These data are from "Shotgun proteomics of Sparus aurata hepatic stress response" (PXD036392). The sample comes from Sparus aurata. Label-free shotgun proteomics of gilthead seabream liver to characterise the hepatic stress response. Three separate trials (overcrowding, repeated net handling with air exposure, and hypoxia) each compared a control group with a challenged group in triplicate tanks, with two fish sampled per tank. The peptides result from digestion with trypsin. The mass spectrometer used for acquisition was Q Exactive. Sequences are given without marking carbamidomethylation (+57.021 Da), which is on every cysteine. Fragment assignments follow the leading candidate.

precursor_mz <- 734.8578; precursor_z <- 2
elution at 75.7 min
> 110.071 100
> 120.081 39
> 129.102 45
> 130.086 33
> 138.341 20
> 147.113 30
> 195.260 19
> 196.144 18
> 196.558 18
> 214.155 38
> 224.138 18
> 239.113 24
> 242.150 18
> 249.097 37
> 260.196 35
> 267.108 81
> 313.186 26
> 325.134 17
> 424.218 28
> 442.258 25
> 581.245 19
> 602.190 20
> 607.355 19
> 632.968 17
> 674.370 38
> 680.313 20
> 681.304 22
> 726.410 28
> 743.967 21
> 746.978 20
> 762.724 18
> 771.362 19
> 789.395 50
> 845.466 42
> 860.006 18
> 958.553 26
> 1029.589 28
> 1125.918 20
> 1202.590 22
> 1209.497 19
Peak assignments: 110.07 imm H | 129.10 y1-H2O | 130.09 y1-NH3 | 147.11 y1 | 239.11 a2 | 249.10 b2-H2O | 260.20 y2 | 267.11 b2 | 581.25 b4 | 674.37 y6 | 680.31 b5 | 789.40 y7
Sequences that fit:
1. HEWQVN(deam)GLEDLK (secure)
Formula: C65H97N17O22; Calculated monoisotopic mass: 1467.6994 Da; Precursor mass error: +1.1 ppm; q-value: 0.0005; Protein's organism: Sparus aurata; Precursor neutral mass: 1467.701 Da